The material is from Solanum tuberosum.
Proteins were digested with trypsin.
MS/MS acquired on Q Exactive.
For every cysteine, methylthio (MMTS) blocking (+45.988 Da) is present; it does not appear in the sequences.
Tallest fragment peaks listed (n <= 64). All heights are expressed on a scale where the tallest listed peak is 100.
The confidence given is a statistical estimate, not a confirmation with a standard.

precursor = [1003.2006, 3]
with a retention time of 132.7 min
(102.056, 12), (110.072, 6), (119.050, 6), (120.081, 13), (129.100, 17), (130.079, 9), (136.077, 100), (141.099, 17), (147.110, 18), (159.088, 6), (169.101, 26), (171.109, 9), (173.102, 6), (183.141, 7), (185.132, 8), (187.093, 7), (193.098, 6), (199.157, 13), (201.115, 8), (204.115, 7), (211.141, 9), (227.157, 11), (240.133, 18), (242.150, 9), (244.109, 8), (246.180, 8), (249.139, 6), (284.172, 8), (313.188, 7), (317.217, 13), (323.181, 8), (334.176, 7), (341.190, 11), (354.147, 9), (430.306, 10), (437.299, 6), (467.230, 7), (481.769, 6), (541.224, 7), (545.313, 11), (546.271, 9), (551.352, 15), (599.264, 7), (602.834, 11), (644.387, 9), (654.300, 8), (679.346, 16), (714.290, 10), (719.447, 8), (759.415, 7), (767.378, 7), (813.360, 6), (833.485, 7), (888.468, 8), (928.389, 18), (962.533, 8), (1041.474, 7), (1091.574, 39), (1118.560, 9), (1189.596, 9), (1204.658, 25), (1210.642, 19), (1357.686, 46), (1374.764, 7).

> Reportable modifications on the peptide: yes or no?
No, there is none to report.

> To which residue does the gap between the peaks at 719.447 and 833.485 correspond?
Measured gap 114.038 versus residue mass 114.043: a match to asparagine (N).

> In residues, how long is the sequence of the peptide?
A total of 28 residues.

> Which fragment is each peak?
136.077: imm Y; 1357.686: y13; 1091.574: b10; 1204.658: b11; 240.133: internal PAA; 147.110: y1; 679.346: y13 2+; 551.352: b5; 317.217: y3; 102.056: imm E; 430.306: y4; 1118.560: y10; 1189.596: y11; 211.141: b2; 719.447: b7; 888.468: y8; 246.180: y2; 962.533: b9; 541.224: internal PANEE; 1374.764: b13; 599.264: internal PAATEE; 334.176: internal IGY; 833.485: b8; 759.415: y7

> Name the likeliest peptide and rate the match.
LPIINPANEEIIGYIPAATEEDVDIAVK [99%]